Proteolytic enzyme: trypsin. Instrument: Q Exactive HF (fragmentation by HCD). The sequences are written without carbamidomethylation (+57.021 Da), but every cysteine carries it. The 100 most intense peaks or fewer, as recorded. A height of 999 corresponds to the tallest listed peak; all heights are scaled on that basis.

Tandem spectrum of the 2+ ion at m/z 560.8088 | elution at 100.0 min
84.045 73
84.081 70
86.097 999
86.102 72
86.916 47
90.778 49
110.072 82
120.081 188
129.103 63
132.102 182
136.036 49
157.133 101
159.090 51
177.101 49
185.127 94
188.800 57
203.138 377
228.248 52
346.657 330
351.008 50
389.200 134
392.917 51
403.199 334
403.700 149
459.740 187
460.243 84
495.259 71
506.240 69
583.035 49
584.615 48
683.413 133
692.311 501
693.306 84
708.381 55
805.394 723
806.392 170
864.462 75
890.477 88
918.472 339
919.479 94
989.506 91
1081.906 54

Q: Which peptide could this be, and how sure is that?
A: FFSIFYLAI [98%]

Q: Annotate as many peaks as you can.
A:
- 86.10: imm L/I
- 120.08: imm F
- 132.10: y1
- 185.13: y2-H2O
- 203.14: y2
- 495.26: b4
- 805.39: b6
- 806.39: b6 iso1
- 890.48: a7
- 918.47: b7
- 919.48: b7 iso1
- 989.51: b8